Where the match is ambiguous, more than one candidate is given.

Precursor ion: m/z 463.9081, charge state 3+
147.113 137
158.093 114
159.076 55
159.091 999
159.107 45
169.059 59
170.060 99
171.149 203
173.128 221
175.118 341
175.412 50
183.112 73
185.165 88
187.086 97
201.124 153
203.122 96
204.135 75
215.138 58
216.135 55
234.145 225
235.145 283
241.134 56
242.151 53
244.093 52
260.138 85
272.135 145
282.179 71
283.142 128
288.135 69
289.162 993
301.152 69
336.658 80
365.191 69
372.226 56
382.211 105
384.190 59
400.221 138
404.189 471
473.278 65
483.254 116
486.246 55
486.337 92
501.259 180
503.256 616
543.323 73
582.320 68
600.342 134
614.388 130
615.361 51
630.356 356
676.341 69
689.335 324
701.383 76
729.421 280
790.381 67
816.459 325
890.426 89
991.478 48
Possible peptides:
#1 GDKVTVTWVDNR | 0.99
Formula: C60H96N18O20
Monoisotopic mass: 1388.7048 Da
Precursor mass error: -1.7 ppm
Share of listed intensity explained: 62%
Source protein: Sulfur oxidation protein (SoxZ) (soxZ, Q1LHT2)
Location: 81-92
Taxon: Cupriavidus metallidurans
Fragment annotation: 158.093: y1-NH3, 159.091: W immonium, 173.128: int(VT-CO), 175.118: y1, 183.112: int(VT-H2O), 201.124: int(VT), 260.138: int(TW-CO), 272.135: y2-NH3, 283.142: b3-H2O, 288.135: int(TW), 289.162: y2, 301.152: b3, 336.658: y5-NH3²⁺, 372.226: a4, 382.211: b4-H2O, 400.221: b4, 404.189: y3, 483.254: b5-H2O, 501.259: b5, 503.256: y4, 582.320: b6-H2O, 600.342: b6, 689.335: y5, 701.383: b7, 790.381: y6

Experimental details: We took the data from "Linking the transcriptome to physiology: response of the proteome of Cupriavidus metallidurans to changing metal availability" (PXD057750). The sample was sourced from Cupriavidus metallidurans CH34. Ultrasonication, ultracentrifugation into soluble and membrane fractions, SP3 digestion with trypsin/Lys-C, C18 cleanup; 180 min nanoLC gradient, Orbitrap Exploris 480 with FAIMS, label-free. The sample: medium: Tris-buffered mineral salt medium with sodium gluconate. Proteolytic enzyme: trypsin. Setup: Orbitrap Exploris 480, HCD.